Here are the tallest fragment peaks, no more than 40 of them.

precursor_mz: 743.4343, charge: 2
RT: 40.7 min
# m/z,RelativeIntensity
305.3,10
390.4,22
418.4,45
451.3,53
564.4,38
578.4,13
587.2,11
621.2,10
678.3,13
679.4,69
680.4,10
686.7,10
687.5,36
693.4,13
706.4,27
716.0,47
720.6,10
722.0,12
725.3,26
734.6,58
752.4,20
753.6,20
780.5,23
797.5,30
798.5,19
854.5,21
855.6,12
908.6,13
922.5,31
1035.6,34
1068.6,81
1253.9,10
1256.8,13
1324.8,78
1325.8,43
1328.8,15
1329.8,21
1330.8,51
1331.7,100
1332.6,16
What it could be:
#1 (tmtpro)-IC(cam)QSELK(tmtpro), very strong, 99%
Modifications: a TMTpro tag on the N-terminus, carbamidomethylation on C2 and a TMTpro tag on K7
Monoisotopic mass: 1484.8518 Da
Bonds covered: 6 of 6
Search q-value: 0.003
Source protein: Protein S100-A3 (S100a3, P62818)
Protein's organism: Mus musculus
Precursor neutral mass: 1484.854 Da
Residues whose order the peaks leave open: none
Peak identities: {"1068.6": "y6", "734.6": "precursor-H2O 2+", "451.3": "y1", "418.4": "b1", "564.4": "y2", "1035.6": "b6", "922.5": "b5", "706.4": "b3", "780.5": "y4", "390.4": "a1", "578.4": "b2", "693.4": "y3", "908.6": "y5"}

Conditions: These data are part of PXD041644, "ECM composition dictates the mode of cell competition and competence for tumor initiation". The sample analysed here came from Mus musculus. Sample conditions: material: dermis. The peptides result from digestion with trypsin. Instrument: Orbitrap Fusion Lumos; fragmentation: CID. MS2 resolution: low (0.5 m/z tolerance).